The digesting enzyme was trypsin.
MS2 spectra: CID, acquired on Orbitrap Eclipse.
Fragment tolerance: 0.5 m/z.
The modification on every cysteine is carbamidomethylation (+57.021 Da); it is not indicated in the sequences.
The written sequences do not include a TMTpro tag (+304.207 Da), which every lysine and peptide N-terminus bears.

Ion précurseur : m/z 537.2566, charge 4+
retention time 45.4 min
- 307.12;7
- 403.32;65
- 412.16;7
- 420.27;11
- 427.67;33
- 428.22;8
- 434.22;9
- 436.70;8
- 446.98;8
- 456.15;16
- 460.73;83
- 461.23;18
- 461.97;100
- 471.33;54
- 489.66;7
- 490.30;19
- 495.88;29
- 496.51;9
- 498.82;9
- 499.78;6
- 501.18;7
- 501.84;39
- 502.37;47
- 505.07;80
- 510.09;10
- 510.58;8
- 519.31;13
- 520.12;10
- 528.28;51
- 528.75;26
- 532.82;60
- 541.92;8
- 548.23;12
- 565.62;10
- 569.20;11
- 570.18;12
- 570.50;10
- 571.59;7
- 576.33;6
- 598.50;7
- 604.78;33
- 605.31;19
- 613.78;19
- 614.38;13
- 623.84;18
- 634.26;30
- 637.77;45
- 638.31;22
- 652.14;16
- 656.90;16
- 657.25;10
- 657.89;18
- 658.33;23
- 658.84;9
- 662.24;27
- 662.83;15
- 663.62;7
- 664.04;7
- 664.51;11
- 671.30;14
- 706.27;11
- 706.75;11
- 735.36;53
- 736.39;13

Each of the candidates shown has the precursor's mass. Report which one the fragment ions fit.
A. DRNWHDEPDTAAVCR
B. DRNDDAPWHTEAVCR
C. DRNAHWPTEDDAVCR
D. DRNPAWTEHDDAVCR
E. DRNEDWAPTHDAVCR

Final answer: B, DRNDDAPWHTEAVCR.

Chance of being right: 99%
Assignments: 403.32 -> b4++; 420.27 -> b1; 434.22 -> y3; 436.70 -> y7++; 460.73 -> b5++; 471.33 -> b9+++; 505.07 -> y4 or b10+++; 532.82 -> precursor-H2O++++; 548.23 -> a2 or b11+++; 576.33 -> b2; 604.78 -> b13+++ or y10-H2O++; 613.78 -> y10++; 634.26 -> y5; 637.77 -> b8++; 671.30 -> y11++; 706.27 -> b9++; 735.36 -> y6; 736.39 -> y6 M+1